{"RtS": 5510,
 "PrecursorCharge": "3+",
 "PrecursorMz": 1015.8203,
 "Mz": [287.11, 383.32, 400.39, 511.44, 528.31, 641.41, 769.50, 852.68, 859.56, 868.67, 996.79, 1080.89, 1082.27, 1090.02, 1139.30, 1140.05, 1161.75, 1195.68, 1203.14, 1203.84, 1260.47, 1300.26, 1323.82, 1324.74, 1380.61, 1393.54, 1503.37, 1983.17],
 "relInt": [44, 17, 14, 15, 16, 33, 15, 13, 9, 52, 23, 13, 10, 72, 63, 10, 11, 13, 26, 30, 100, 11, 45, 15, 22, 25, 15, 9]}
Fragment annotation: y20++ (1139.30), y21++ +Q (1203.14), y23++ +QL (1323.82), b2 +(cam)-ND (287.11), b3 +L (400.39), b4 +Q (528.31), b5 +L (641.41), b6 +Q (769.50), b7 +V (868.67), b8 +Q (996.79), b24++ (1393.54), y19-H2O++ (1080.89), b3-NH3 (383.32), b4-NH3 (511.44), b10-NH3 (1195.68), y24++ or b12-H2O (1380.61)
Proposed peptide: (cam)-NDLQLQVQSEADSLADAEERC(cam)DQLIK
Certainty: possible, 40%

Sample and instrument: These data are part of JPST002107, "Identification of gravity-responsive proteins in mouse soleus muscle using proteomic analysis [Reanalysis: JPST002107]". Sample: Mus musculus. The digesting enzyme was trypsin. Peptides were fragmented with CID and the spectra were recorded on LTQ Orbitrap Elite. Fragment m/z values are accurate only to about 0.5.